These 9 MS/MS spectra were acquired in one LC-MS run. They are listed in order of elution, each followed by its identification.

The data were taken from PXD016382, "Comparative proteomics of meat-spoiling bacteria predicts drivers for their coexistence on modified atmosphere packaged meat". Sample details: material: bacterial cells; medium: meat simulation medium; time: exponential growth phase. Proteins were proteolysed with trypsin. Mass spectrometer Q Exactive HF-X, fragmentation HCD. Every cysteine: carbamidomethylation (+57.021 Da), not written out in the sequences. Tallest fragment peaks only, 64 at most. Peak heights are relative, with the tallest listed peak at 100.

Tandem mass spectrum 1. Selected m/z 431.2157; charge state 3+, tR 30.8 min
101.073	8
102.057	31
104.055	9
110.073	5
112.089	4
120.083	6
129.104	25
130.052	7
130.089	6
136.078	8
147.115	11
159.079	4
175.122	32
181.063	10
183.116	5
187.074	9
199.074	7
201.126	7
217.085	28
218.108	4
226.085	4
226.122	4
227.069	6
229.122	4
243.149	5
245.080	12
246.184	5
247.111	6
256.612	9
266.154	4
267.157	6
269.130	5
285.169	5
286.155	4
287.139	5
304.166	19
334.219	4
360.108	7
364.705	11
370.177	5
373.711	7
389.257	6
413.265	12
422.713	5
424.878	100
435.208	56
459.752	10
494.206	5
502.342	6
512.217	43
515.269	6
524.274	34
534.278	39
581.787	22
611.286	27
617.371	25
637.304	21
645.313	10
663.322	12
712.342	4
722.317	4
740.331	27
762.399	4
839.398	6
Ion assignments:
- p-H2O^3, 424.878
- y3, 435.208
- b4-NH3, 512.217
- y4, 534.278
- y8^2, 524.274
- y1, 175.122
- E immonium, 102.057
- int DE-CO, 217.085
- b6-NH3, 740.331
- b5-NH3, 611.286
- y9^2, 581.787
- y2, 304.166
- int DE, 245.080
- y5, 663.322
- y5-H2O, 645.313
- y7^2, 459.752
- M immonium, 104.055
- b4-NH3^2, 256.612
- a1, 101.073
- int VE-CO, 201.126
- b2-NH3, 227.069
- y8-H2O^2, 515.269
- b7-NH3, 839.398
- y2-NH3, 287.139
- b6-H2O^2, 370.177
- y2-H2O, 286.155
- b2-H2O, 226.085
- int VE, 229.122
- R-NH3 immonium, 112.089
- y6, 762.399
- y3^2, 218.108
Leading candidate: QDERVEVMER isolated at M+1 (confidence 0.98)
Neutral mass: 1290.625 Da (M+1 peak)

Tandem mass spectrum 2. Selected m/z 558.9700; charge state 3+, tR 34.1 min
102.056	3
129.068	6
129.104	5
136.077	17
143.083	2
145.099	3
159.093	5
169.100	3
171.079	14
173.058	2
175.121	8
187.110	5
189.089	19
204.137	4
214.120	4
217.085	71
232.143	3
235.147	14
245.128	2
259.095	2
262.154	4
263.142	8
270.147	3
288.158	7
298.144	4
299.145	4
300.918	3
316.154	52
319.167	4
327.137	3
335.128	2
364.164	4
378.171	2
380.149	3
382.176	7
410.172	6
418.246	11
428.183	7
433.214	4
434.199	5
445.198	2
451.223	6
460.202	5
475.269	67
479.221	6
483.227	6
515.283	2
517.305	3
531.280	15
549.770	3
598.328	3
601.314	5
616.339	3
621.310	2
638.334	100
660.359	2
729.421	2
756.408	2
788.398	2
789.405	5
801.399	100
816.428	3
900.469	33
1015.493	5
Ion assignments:
- y1-H2O, 129.104
- y2-NH3, 187.110
- b3-NH3, 298.144
- y2, 204.137
- y3, 319.167
- b6, 616.339
- b2-NH3, 169.100
- y5, 517.305
- E immonium, 102.056
- b6-H2O, 598.328
- y8, 816.428
- b5, 515.283
- b7, 729.421
Leading candidate: KGETVTLENGQVVDGK isolated at M+1 (confidence 0.85)
Protein: Ribonuclease Z (rnz, A0A2R8A0D5)
Neutral mass: 1673.888 Da (M+1 peak)

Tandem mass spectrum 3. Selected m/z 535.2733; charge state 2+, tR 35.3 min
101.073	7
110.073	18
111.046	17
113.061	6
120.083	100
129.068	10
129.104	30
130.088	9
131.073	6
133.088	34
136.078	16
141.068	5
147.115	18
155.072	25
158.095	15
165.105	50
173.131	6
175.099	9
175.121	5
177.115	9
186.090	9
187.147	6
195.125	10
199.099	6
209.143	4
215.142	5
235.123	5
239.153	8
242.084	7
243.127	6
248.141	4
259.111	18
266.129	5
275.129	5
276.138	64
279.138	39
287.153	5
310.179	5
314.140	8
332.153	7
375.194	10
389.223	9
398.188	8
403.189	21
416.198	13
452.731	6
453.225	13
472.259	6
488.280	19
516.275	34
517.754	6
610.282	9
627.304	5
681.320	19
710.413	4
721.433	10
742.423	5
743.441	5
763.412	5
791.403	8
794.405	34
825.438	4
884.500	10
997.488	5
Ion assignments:
- F immonium, 120.083
- b2, 276.138
- y2, 279.138
- y7, 794.405
- int AGHH, 403.189
- y6, 681.320
- b2-NH3, 259.111
- H immonium, 110.073
- Y immonium, 136.078
- y8-NH3^2, 453.225
- y3, 416.198
- int AG, 129.068
- y5, 610.282
- b3, 389.223
- y3-H2O, 398.188
- b7, 791.403
- Q immonium, 101.073
- int GHH, 332.153
- a7, 763.412
- int HH, 275.129
- int AGH, 266.129
- int HP, 235.123
- a2, 248.141
Leading candidate: FQLAGHHPY (confidence 0.99)
Neutral mass: 1068.532 Da

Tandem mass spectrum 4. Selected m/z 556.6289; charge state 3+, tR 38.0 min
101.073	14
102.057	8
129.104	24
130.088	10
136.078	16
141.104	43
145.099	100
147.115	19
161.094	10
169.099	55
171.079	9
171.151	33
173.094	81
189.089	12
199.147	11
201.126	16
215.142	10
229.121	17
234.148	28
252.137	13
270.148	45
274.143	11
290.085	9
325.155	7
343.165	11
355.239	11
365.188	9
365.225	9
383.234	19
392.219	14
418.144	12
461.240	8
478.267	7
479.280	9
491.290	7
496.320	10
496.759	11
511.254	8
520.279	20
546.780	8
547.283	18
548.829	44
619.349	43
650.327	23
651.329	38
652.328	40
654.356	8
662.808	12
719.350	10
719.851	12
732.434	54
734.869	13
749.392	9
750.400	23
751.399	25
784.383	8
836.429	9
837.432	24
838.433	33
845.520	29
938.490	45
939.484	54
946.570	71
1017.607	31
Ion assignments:
- a2, 171.151
- y1-H2O, 129.104
- y1, 147.115
- Y immonium, 136.078
- Q immonium, 101.073
- y12^2, 734.869
- b2, 199.147
- y1-NH3, 130.088
- y8-NH3^2, 461.240
- y5, 654.356
- E immonium, 102.057
- y4, 491.290
Leading candidate: VVCEQIGNLYSEKK isolated at M+1 (confidence 0.85)
Protein: UDP-N-acetylglucosamine 4-epimerase (CKN69_01945, A0A2R7ZYY4)
Neutral mass: 1666.865 Da (M+1 peak)

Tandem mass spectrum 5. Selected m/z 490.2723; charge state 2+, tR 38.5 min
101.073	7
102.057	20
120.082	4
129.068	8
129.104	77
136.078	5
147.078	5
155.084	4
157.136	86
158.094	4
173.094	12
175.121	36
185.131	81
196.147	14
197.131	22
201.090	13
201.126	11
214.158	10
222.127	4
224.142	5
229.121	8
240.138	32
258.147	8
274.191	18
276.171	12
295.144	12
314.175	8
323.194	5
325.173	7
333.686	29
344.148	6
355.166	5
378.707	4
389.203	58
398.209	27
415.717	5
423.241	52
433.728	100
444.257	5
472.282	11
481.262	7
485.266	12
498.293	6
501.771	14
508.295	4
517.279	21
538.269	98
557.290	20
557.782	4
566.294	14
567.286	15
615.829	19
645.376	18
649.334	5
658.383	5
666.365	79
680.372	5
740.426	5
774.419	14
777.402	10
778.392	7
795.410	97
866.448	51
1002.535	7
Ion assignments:
- y7^2, 433.728
- y4, 538.269
- y6, 795.410
- a2, 157.136
- b2, 185.131
- y5, 666.365
- y6-H2O^2, 389.203
- y3, 423.241
- y7, 866.448
- y1, 175.121
- int EK-H2O, 240.138
- y5^2, 333.686
- y6^2, 398.209
- E immonium, 102.057
- int AE, 201.090
- y2, 276.171
- int AE-CO, 173.094
- y6-H2O, 777.402
- b3, 314.175
- int EK, 258.147
- y5-NH3^2, 325.173
- p-H2O^2, 481.262
- y5-NH3, 649.334
- y1-NH3, 158.094
- F immonium, 120.082
Leading candidate: LAEKDFTR (confidence 0.99)
Protein: Ornithine carbamoyltransferase (argF, A0AAW8R9Z6)
Neutral mass: 978.530 Da

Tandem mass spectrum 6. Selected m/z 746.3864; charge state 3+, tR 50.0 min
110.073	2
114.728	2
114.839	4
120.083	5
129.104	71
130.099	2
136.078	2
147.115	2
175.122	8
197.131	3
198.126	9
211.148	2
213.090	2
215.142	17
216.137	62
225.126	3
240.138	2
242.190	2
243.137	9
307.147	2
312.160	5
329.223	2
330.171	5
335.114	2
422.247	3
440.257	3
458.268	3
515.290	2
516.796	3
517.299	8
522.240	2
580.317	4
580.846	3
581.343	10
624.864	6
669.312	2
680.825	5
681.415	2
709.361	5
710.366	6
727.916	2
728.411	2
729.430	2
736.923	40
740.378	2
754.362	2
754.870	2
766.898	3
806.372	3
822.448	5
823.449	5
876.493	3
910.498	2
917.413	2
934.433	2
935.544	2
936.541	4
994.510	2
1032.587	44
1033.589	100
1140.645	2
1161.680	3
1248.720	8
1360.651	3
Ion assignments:
- y1-H2O, 129.104
- y11^2, 680.825
- F immonium, 120.083
- y6, 806.372
- y11, 1360.651
- b8, 876.493
- y5, 669.312
- p-NH3^3, 740.378
- y4, 522.240
- y12^2 M+1, 754.870
- y7-NH3, 917.413
- y1, 147.115
- b5, 515.290
- b3-H2O, 240.138
- y12^2, 754.362
- y2, 307.147
- y7, 934.433
- H immonium, 110.073
Leading candidate: GSLKELTFPDTIQHFTNCK isolated at M+1 (confidence 0.90)
Protein: 2,3,4,5-tetrahydropyridine-2,6-dicarboxylate N-acetyltransferase (dapD, A0A2R8A1P9)
Neutral mass: 2236.137 Da (M+1 peak)

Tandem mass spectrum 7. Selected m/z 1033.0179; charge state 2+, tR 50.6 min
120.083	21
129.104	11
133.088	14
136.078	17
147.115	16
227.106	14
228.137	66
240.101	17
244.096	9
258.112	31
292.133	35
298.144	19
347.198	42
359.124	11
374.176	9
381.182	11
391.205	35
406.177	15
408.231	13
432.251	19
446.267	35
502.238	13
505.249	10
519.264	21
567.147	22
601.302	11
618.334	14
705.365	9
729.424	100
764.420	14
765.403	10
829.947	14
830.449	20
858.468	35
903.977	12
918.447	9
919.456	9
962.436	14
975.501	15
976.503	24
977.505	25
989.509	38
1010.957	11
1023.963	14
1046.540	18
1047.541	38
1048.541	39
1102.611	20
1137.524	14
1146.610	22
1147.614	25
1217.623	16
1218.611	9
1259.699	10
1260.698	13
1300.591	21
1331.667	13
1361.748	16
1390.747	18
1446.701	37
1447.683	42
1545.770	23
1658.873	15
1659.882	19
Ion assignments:
- y7, 729.424
- b2, 228.137
- y3, 347.198
- y9, 989.509
- y13, 1446.701
- int YQ, 292.133
- y4, 446.267
- b3, 391.205
- y8, 858.468
- y14, 1545.770
- b4, 519.264
- Y immonium, 136.078
- y1, 147.115
- y11, 1217.623
- int NYQ, 406.177
- b8, 962.436
- b5, 618.334
- int EP, 227.106
- y12, 1331.667
- b4-NH3, 502.238
- y1-H2O, 129.104
- b5-NH3, 601.302
- int NYQV, 505.249
- b3-NH3, 374.176
Leading candidate: LNYQVDNDLMEPSVVAEK isolated at M+1 (confidence 0.99)
Neutral mass: 2064.021 Da (M+1 peak)

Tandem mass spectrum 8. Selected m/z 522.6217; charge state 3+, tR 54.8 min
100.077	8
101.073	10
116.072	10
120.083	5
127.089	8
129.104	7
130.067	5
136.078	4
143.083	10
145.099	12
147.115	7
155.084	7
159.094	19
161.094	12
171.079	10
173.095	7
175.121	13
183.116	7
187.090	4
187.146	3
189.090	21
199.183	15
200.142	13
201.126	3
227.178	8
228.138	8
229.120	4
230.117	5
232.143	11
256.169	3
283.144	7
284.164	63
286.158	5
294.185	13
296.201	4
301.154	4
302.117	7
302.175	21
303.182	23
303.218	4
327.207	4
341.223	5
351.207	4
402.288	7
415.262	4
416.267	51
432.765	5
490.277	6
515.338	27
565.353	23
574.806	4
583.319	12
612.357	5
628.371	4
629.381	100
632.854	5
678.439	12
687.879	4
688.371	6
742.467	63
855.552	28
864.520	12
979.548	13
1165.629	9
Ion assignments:
- y4, 565.353
- W immonium, 159.094
- y7, 979.548
- y1, 175.121
- a2, 145.099
- y8^2, 583.319
- y5, 678.439
- y6, 864.520
- Q immonium, 101.073
- y8, 1165.629
- b3-H2O, 283.144
- b2, 173.095
- y3, 402.288
- b2-H2O, 155.084
- y7^2, 490.277
- y10-NH3^2, 688.371
- y6^2, 432.765
- y9^2, 632.854
- b3, 301.154
- y2, 303.218
- y10-H2O^2, 687.879
- Y immonium, 136.078
- y8-NH3^2, 574.806
Leading candidate: ATQVWDWLYVKR isolated at M+1 (confidence 0.99)
Neutral mass: 1564.843 Da (M+1 peak)

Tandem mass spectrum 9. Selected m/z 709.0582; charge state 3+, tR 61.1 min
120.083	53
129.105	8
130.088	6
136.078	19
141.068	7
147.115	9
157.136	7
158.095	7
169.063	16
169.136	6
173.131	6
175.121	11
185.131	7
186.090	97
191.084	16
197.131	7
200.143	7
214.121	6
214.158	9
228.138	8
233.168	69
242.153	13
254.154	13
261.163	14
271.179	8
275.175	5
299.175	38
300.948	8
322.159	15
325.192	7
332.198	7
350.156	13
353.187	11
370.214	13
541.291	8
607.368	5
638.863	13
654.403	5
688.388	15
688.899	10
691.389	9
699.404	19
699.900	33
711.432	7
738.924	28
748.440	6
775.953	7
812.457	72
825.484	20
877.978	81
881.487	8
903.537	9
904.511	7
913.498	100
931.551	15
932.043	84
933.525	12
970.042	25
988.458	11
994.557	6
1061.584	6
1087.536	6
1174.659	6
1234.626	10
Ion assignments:
- y16^2, 913.498
- b2, 186.090
- y15^2, 877.978
- y14^2, 812.457
- int LF-CO, 233.168
- F immonium, 120.083
- b3, 299.175
- y13^2, 738.924
- y17^2, 970.042
- b2-NH3, 169.063
- int LF, 261.163
- y11^2, 638.863
- int AMF, 350.156
- b4, 370.214
- y1, 175.121
- b4-NH3, 353.187
- a3, 271.179
- int NI, 228.138
- int IA, 185.131
- int IA-CO, 157.136
- a2, 158.095
- int NI-CO, 200.143
- y6, 748.440
Leading candidate: ANIAMFTVGTVRDEALLFR isolated at M+1 (confidence 0.99)
Protein: RNA polymerase subunit sigma-70 (CKN69_02605, A0A2R8A4C1)
Neutral mass: 2124.153 Da (M+1 peak)